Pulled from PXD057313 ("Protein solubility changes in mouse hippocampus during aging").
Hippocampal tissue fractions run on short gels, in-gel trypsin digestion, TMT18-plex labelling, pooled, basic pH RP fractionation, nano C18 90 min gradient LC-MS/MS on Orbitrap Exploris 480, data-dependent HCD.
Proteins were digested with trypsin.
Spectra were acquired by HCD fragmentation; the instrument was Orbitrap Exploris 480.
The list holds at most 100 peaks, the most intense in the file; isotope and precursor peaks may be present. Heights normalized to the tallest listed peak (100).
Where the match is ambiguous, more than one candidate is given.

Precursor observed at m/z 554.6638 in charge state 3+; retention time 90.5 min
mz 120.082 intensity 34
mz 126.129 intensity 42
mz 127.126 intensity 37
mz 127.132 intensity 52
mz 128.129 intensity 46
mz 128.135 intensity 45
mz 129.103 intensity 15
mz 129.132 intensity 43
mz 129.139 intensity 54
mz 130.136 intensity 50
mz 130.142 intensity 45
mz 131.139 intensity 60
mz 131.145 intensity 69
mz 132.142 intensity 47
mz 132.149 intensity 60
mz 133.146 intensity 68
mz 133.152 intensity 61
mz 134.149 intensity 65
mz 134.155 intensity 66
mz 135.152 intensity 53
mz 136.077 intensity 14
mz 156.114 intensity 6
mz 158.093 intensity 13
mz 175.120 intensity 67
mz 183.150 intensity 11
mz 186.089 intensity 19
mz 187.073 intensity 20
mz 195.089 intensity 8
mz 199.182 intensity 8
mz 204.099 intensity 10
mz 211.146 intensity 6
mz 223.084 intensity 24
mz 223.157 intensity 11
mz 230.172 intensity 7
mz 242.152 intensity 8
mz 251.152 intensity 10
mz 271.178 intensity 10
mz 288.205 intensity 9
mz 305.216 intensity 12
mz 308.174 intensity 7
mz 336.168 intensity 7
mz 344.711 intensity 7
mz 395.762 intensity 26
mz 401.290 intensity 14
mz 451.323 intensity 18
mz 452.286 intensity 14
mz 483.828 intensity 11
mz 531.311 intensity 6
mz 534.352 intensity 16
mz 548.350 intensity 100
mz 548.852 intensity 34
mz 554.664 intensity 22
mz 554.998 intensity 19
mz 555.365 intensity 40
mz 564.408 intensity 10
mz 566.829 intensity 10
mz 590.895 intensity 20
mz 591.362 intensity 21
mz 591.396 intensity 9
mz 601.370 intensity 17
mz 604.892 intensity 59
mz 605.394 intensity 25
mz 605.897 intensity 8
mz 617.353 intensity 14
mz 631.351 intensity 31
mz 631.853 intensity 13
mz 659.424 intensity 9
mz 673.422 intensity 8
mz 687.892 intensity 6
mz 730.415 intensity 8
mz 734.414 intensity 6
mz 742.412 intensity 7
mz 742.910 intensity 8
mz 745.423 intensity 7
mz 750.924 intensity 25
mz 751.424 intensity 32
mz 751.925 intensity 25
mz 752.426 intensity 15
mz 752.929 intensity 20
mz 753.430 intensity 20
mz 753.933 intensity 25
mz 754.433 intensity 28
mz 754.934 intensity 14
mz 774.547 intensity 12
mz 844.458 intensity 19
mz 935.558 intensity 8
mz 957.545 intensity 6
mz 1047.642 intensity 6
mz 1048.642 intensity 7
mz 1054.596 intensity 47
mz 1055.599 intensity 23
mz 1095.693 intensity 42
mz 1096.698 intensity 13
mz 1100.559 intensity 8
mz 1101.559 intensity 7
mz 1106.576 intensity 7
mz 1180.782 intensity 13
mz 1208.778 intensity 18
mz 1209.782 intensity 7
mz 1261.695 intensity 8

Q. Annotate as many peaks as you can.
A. 175.120 -> y1, 288.205 -> y2, 401.290 -> y3, 601.370 -> y5, 730.415 -> y6, 844.458 -> y7, 957.545 -> y8, 1054.596 -> y9, 452.286 -> b1, 531.311 -> b6^2, 566.829 -> b7^2, 1261.695 -> b8, 631.351 -> b8^2, 687.892 -> b9^2, 158.093 -> y1-NH3, 271.178 -> y2-NH3, 591.362 -> b2-NH3, 344.711 -> b3-NH3^2, 554.664 -> precursor^3, 120.082 -> imm. F, 305.216 -> whole tag, 126.129 -> tag reporter, 127.126 -> tag reporter, 127.132 -> tag reporter, 128.129 -> tag reporter, 128.135 -> tag reporter, 129.132 -> tag reporter, 129.139 -> tag reporter, 130.136 -> tag reporter, 130.142 -> tag reporter, 131.139 -> tag reporter, 131.145 -> tag reporter, 132.142 -> tag reporter, 132.149 -> tag reporter, 133.146 -> tag reporter, 133.152 -> tag reporter, 134.149 -> tag reporter, 134.155 -> tag reporter, 135.152 -> tag reporter, 554.998 -> precursor^3 M+1, 631.853 -> b8^2 M+1, 1055.599 -> y9 M+1

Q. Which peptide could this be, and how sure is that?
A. (tmtpro)-FRPLNEAEILR
Est. probability: 99%

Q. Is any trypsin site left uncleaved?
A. None present.

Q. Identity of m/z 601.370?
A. m/z 601.370 is assigned as y5, that is, the last 5 residues (AEILR), charge 1+.